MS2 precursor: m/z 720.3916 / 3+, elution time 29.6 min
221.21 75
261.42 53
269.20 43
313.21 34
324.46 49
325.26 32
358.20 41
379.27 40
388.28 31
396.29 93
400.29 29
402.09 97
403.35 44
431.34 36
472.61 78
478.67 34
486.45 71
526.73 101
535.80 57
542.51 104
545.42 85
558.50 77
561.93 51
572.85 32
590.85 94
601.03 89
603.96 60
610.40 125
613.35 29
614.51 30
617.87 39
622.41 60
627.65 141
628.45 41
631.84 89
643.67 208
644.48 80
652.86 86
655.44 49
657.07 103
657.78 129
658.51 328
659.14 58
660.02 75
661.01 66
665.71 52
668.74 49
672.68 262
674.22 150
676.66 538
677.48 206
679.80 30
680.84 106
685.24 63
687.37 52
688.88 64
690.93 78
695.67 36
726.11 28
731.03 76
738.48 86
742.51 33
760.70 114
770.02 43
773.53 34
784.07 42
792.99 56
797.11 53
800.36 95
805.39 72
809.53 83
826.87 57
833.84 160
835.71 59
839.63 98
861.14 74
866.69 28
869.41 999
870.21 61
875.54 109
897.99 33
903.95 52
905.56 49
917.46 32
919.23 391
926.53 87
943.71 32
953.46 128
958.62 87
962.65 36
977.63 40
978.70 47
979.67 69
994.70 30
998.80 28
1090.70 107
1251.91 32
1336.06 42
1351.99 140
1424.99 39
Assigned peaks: {"y3 +NPK": 358.20, "y4 +K": 486.45, "y5 +Q": 614.51, "y11^2": 627.65, "y12 +P": 1351.99, "y12^2": 676.66, "y15^2 +SNI": 833.84, "y16^2 +A": 869.41, "b9": 905.56, "b10 +G": 962.65, "b11 +K": 1090.70, "b12^2 +E": 610.40, "b15^2 +NIV": 773.53, "b18^2 +QKN": 958.62, "y7-NH3": 809.53, "y18^3 or b13-H2O^2": 658.51}
Shortlist:
- GEHVASNIPGKENIVQKNPK | 99%
Calculated mass: 2158.1495 Da | Error: +1.6 ppm | Explained intensity: 33% | Cleavages seen: 11 of 19 | Residues the ladder does not order: G1-V4, S6-I8, N13-V15, P19-K20

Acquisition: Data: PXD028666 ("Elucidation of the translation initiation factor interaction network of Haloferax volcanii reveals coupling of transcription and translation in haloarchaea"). The sample was taken from Haloferax volcanii. Conditions of this sample: material: cytoplasmic extract, nickel affinity eluate; extract: His6-tag co-affinity isolation, tryptic digest. The peptides result from digestion with trypsin. Instrument: LTQ Orbitrap Velos (fragmentation by CID). Fragment masses are of low resolution, good to about 0.5 m/z.